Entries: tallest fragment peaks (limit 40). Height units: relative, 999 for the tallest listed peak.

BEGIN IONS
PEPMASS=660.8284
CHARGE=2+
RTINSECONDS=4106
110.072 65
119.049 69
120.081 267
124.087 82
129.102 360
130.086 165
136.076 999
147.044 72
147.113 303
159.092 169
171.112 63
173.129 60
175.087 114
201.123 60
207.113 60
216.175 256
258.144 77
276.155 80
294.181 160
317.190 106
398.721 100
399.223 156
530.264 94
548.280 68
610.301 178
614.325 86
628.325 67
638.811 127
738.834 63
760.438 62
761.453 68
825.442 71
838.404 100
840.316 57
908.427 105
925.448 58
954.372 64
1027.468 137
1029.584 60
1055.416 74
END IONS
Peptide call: TPDEARVEEFK
Match probability: 65%
Measured neutral mass: 1319.642 Da
Explained peaks: 120.08 is Imm-F; 129.10 is y1-H2O; 130.09 is y1-NH3; 147.11 is y1; 171.11 is a2; 294.18 is y2; 610.30 is y10^2+; 1027.47 is b9

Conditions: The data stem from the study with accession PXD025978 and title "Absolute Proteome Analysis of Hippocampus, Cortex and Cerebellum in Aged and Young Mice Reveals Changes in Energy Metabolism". The sample was prepared from Mus musculus. Sample details: strain: C57BL/10J; extract: SDS lysate, MED FASP LysC and trypsin digest. The peptides result from digestion with trypsin. The instrument was Q Exactive HF, and the fragmentation method was HCD.